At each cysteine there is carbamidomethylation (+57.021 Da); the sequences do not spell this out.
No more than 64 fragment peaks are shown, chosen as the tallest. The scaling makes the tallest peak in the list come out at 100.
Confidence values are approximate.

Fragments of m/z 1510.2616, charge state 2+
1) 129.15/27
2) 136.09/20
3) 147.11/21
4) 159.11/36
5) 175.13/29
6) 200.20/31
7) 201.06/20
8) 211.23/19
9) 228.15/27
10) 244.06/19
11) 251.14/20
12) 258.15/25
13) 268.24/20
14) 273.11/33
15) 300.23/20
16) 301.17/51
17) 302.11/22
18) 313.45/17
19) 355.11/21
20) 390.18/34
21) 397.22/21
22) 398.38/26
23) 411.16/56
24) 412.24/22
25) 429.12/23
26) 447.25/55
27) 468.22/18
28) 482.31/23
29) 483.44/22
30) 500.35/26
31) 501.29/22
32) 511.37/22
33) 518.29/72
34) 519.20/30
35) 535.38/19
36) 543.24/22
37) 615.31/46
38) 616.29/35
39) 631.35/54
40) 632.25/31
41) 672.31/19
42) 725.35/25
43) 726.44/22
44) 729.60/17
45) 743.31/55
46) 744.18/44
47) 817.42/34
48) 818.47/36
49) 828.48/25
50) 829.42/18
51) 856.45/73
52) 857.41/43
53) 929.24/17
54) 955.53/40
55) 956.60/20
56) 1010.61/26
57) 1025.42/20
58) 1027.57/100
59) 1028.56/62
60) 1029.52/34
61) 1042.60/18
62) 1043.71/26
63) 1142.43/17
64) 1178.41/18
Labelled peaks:
- 147.11: y1
- 390.18: y4
- 447.25: y5
- 518.29: y6
- 631.35: y7
- 817.42: y8
- 1027.57: y10
- 301.17: b2
- 429.12: b3
- 500.35: b4
- 615.31: b5
- 672.31: b6
- 743.31: b7
- 856.45: b8
- 955.53: b9
- 1042.60: b10
- 129.15: y1-H2O
- 258.15: y2-H2O
- 1010.61: y10-NH3
- 411.16: b3-H2O
- 482.31: b4-H2O
- 725.35: b7-H2O
- 1025.42: b10-NH3
- 273.11: a2
- 828.48: a8
- 136.09: imm Y
- 159.11: imm W
- 519.20: y6 iso1
- 857.41: b8 iso1
- 956.60: b9 iso1
- 1028.56: y10 iso1
Candidates, best first:
1) HYQADGAIVSPTPLQEDGIPLWIAGGGEK (prob. 99%)
Calculated mass: 3018.5087 Da | Share of listed intensity explained: 61% | Bonds covered: 16 of 28 | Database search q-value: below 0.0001 | Protein match: Luciferase-like protein (MSMEI_5564, I7GFN4) | Position in protein: 161-189 | Protein's organism: Mycolicibacterium smegmatis | Precursor neutral mass: 3018.509 Da | Order not shown by the fragments: H1-Y2, P11-I19, P20-L21, G26-E28

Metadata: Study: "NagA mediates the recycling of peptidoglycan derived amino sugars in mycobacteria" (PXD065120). Sample: Mycolicibacterium smegmatis. Proteolysis: trypsin. Measurements were performed with Orbitrap Fusion as the instrument. Expect fragment mass errors of up to 0.5 m/z.